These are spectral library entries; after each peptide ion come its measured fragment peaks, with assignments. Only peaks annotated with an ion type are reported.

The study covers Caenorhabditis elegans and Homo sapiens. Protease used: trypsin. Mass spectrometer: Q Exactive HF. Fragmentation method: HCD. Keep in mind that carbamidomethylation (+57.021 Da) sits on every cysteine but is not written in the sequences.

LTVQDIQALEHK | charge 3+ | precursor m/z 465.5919
101.071 | 5548 <Q immonium>
102.055 | 1486 <E immonium>
110.071 | 8896 <H immonium>
129.102 | 4830 <y1-H2O>
130.086 | 2307 <y1-NH3>
147.113 | 5604 <y1>
187.144 | 9999 <a2>
197.128 | 3978 <b2-H2O>
215.138 | 5378 <b2>
266.160 | 4137 <y2-H2O>
284.171 | 7637 <y2>
296.198 | 1897 <b3-H2O>
343.161 | 3819 <int. VQD>
357.177 | 1462 <int. QDI>
380.195 | 905 <int. LEH>
395.204 | 2588 <y3-H2O>
413.216 | 2022 <y3>
444.206 | 1124 <int. TVQD>
451.231 | 1420 <int. ALEH>
526.296 | 2399 <y4>
557.293 | 1451 <b5>
597.335 | 6566 <y5>
707.391 | 1103 <y6-H2O>
708.370 | 3364 <y6-NH3>
725.392 | 1541 <y6>
838.483 | 1849 <y7>
953.502 | 3992 <y8>
1064.536 | 1364 <y9-NH3>
Conf.: 99%